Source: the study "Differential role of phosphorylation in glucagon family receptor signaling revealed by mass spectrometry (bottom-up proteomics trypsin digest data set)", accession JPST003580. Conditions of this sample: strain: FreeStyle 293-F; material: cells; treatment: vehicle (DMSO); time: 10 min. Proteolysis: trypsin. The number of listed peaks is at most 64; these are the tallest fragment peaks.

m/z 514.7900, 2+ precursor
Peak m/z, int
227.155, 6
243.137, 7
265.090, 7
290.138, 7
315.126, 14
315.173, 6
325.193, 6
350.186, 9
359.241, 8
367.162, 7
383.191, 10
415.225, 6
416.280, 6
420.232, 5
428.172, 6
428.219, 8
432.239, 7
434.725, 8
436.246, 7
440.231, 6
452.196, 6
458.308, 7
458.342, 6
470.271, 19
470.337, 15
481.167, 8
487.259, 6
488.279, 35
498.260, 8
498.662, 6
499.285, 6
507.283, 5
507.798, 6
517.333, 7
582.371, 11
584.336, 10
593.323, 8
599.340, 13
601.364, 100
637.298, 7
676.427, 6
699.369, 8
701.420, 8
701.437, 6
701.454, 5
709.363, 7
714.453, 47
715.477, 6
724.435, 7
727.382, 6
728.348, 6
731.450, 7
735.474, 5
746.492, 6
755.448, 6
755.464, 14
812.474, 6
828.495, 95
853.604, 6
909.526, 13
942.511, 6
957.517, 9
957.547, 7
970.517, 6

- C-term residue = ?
  Arginine (R).

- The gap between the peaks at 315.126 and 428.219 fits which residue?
  Spacing 113.093 -> leucine or isoleucine (L/I), residue mass 113.084.

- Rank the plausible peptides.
  AENLLEALR, confident

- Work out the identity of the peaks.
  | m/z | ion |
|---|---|
| 359.241 | y3 +ALR |
| 488.279 | y4 +E |
| 601.364 | y5 +L |
| 714.453 | y6 +L |
| 828.495 | y7 +N |
| 957.547 | y8 +E |
| 315.126 | b3 +AEN |
| 428.219 | b4 +L |
| 470.271 | y4-H2O |
| 584.336 | y5-NH3 |
| 243.137 | internal LE |